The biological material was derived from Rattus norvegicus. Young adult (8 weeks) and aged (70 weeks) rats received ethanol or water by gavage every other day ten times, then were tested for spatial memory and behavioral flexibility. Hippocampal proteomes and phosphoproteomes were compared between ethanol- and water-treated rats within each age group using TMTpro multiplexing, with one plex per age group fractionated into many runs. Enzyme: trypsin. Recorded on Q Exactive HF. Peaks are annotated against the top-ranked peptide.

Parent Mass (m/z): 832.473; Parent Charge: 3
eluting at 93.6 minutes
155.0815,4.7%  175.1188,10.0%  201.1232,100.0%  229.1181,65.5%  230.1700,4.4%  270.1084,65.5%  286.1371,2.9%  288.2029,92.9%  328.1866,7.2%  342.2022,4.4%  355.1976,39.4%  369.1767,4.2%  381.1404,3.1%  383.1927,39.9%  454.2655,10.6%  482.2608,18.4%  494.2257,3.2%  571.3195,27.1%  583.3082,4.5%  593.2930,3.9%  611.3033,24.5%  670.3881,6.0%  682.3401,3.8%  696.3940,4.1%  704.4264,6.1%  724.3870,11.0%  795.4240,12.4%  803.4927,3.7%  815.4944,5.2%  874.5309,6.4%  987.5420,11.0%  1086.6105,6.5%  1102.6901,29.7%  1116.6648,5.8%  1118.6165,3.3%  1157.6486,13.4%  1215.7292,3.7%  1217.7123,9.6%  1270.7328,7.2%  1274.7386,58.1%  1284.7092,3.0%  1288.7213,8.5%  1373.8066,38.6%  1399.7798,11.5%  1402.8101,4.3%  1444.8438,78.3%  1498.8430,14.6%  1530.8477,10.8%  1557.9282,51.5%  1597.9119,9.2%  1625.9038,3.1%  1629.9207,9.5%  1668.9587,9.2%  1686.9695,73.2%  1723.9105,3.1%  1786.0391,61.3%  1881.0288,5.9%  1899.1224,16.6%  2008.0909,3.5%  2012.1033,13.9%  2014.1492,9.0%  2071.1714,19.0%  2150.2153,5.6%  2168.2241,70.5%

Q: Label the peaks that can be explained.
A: y1 (175.12) | y2 (288.20) | y5 (571.32) | y6 (670.39) | y7 (1102.69) | y8 (1217.71) | y9 (1274.74) | y10 (1373.81) | y11 (1444.84) | y12 (1557.93) | y13 (1686.97) | y14 (1786.04) | y15 (1899.12) | y16 (2014.15) | y17 (2071.17) | y18 (2168.22) | b2 (229.12) | b3 (328.19) | b5 (482.26) | y13-H2O (1668.96) | y18-H2O (2150.22) | a2 (201.12) | a5 (454.27) | PG internal (155.08) | PGD internal (270.11) | GDI internal (286.14) | IVE internal (342.20) | VPGD internal (369.18) | PGDI internal (383.19) | PGDIVE internal (611.30) | VGDK[TMTpro] internal (704.43)

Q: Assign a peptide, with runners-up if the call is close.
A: DIVPGDIVEIAVGDK[TMTpro]VPADIR (very high)